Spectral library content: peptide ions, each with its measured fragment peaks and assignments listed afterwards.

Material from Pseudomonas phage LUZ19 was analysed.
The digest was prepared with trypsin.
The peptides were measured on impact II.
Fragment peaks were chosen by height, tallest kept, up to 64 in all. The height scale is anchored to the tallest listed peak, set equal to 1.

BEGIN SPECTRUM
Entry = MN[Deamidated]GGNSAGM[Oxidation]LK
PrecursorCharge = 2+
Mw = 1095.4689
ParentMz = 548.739
m/z 相対強度 帰属
201.066 0.137
229.067 0.114 b2-18
247.072 0.177 b2
260.193 0.289 y2
269.134 0.091
270.105 0.072
276.096 0.098 a3
297.127 0.077
299.096 0.099
304.095 0.064 b3
313.117 0.071
315.113 0.077
317.120 0.084
327.090 0.111
344.114 0.168
363.129 0.066 internal SAGM[Oxidation]
396.106 0.091
400.255 0.251 y4-64
407.229 0.201 y3
412.222 0.082
413.116 0.063
431.151 0.090
432.149 0.072
464.251 0.641 y4
465.701 0.114
467.151 0.069
469.170 0.097
471.291 0.192 y5-64
474.211 0.114 y10-18^2
483.220 0.121 y10^2
484.188 0.107
485.160 0.071
501.188 0.070
502.223 0.143
515.732 0.156
520.241 0.064
526.156 0.072
535.288 0.583 y5
539.218 0.105
558.324 0.348 y6-64
604.317 0.121 y6-18
622.321 0.717 y6
632.302 0.067
642.250 0.080
654.233 0.065
672.365 0.173 y7-64
688.237 0.098
706.257 0.122
712.359 0.068
714.380 0.104
719.340 0.083 y7-17
729.389 0.163 y8-64
736.362 0.155 y7
786.406 0.505 y9-64
793.389 0.301 y8
833.379 0.086 y9-17
836.429 0.082
850.406 0.545 y9
883.420 0.177
901.437 0.891 y10-64
903.413 0.072
947.415 0.302 y10-18
965.433 1.000 y10
967.416 0.074
END SPECTRUM
P(correct): 99%

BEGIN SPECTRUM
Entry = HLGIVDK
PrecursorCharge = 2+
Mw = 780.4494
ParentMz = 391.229
m/z 相対強度 帰属
183.108 0.067
200.135 0.034
218.146 0.189
223.151 0.179 a2
226.113 0.036
229.115 0.032
230.146 0.044
235.112 0.035
238.113 0.032
241.088 0.048
246.177 0.036
250.089 0.096
251.147 0.259 b2
255.143 0.035
262.137 0.173 y2
271.135 0.033
281.121 0.036
283.137 0.063
284.144 0.035
284.193 0.069 internal LGI
290.156 0.108 b3-18
295.138 0.091
297.152 0.117
303.151 0.034
308.168 0.148 b3
312.166 0.033
324.142 0.033
326.152 0.037
329.179 0.276
330.059 0.061
334.683 0.038
335.162 0.094
340.162 0.044
343.679 0.048
345.220 0.033
347.191 0.179
348.189 0.041
354.158 0.033
359.190 0.047
361.205 0.126 y3
367.156 0.038
368.224 0.049
371.706 0.064
385.682 0.154
393.259 0.101 a4
395.154 0.035
413.183 0.040
421.253 0.195 b4
426.195 0.048
446.258 0.212
447.217 0.036
453.192 0.053
471.217 0.044
520.321 0.065 b5
531.312 0.087 y5
543.275 0.056
560.301 0.321
612.295 0.129
617.326 0.048 b6-18
629.324 1.000
633.299 0.088
635.348 0.060 b6
644.394 0.081 y6
770.356 0.054
END SPECTRUM
P(correct): 98%

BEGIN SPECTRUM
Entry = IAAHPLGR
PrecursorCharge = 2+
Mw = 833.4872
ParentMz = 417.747
m/z 相対強度 帰属
157.130 0.013 a2
175.115 0.015 y1
181.104 0.029
183.145 0.012
185.124 0.048 b2
192.073 0.016
209.099 0.054
211.140 0.015
221.640 0.014 y4^2
232.137 0.014 y2
235.115 0.013 internal HP
252.142 0.011
256.162 0.014 b3
262.126 0.015
277.162 0.014
280.136 0.064 internal AAH
281.162 0.023
285.187 0.011
290.169 0.160 y5^2
308.132 0.014
325.688 0.044 y6^2
328.194 0.015 y3-17
330.188 0.012
345.221 0.037 y3
348.199 0.010 internal HPL
361.206 0.135 y7^2
365.226 0.094 a4
367.194 0.013
382.242 0.018
393.221 0.037 b4
397.763 0.010
424.263 0.024 y4-18
425.248 0.078 y4-17
428.222 0.010
442.273 1.000 y4
547.295 0.012
562.309 0.013 y5-17
575.290 0.025
579.331 0.125 y5
606.285 0.014
623.313 0.013
633.344 0.011 y6-17
650.370 0.185 y6
660.373 0.015 b7
704.382 0.012 y7-17
721.406 0.150 y7
736.396 0.011
END SPECTRUM
P(correct): 99%